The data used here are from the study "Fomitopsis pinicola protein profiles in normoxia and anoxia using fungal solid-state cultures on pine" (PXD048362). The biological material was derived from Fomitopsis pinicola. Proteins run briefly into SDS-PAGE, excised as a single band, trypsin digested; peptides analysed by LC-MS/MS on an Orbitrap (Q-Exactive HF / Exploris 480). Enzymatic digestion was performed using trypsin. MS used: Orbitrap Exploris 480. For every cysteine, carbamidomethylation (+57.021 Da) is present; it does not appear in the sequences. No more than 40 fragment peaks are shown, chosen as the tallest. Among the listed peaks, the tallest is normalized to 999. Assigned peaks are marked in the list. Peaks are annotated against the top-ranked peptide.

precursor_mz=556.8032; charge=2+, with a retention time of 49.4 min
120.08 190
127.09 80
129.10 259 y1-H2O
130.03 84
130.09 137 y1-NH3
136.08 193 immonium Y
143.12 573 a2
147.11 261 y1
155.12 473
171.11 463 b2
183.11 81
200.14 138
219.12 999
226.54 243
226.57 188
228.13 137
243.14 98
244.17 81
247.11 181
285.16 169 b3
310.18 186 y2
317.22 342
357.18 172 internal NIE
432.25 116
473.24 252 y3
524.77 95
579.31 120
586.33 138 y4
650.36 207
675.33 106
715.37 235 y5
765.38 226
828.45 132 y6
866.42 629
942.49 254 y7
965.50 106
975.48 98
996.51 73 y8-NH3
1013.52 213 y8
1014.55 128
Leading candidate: VANIEIYYK [0.99]
PTMs: none; Calculated mass: 1111.5914 Da; Error: +0.4 ppm; Explained intensity: 42%; Backbone bonds with an ion: 8 of 8; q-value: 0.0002; Measured neutral mass: 1111.592 Da; Order not shown by the fragments: none
Likely co-fragmented peptide: M[+15.9949]VTDAFDGLK/2 at m/z 556.77, with 247.11 is b2, 317.22 is y3, 432.25 is y4, 579.31 is y5, 765.38 is y7, 866.42 is y8, 965.50 is y9